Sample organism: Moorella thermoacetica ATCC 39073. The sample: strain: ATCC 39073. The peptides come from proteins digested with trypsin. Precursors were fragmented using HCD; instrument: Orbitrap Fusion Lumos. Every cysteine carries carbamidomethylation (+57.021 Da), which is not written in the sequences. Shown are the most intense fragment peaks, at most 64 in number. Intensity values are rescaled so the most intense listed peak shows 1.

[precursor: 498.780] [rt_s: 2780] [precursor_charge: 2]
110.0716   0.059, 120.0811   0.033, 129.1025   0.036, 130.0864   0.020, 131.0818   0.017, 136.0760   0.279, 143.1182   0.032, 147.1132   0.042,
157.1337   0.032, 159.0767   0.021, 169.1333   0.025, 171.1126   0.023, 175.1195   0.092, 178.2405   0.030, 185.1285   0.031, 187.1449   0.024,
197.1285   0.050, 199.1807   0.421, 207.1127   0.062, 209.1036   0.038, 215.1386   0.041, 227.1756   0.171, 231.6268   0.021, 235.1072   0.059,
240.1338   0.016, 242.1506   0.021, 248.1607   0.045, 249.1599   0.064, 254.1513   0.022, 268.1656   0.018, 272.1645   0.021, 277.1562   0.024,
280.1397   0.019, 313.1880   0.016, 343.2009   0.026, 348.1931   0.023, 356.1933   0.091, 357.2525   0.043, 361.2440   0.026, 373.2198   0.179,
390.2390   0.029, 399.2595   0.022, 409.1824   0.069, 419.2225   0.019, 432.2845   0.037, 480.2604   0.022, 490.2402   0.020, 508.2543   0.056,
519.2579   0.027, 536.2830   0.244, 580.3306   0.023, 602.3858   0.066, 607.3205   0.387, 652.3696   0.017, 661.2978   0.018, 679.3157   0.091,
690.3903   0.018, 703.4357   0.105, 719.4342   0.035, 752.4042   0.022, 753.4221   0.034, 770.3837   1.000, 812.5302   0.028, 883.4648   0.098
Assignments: y6 770.3837; a2 199.1807; y5 607.3205; Imm-Y 136.0760; y4 536.2830; y3 373.2198; b2 227.1756; y7 883.4648; y1 175.1195; y3-NH3 356.1933; int LY-CO 249.1599; int YA-CO 207.1127; int YA 235.1072; b3 390.2390; y4-NH3 519.2579; int LY 277.1562; int LYA 348.1931
Assignment: LLYAYPTR, probability 0.99
Formula: C48H73N11O12
Bonds covered: 6 of 7
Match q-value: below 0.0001
Measured neutral mass: 995.545 Da
Residues whose order the peaks leave open: P6-T7
Further peaks fit a co-eluting peptide: HAAEVNGLTGIALTK (3+), giving y1 147.1132; b2 209.1036; y2 248.1607; b3 280.1397; y3 361.2440; b4 409.1824; y4 432.2845; b5 508.2543; y6 602.3858; b7 679.3157; y7 703.4357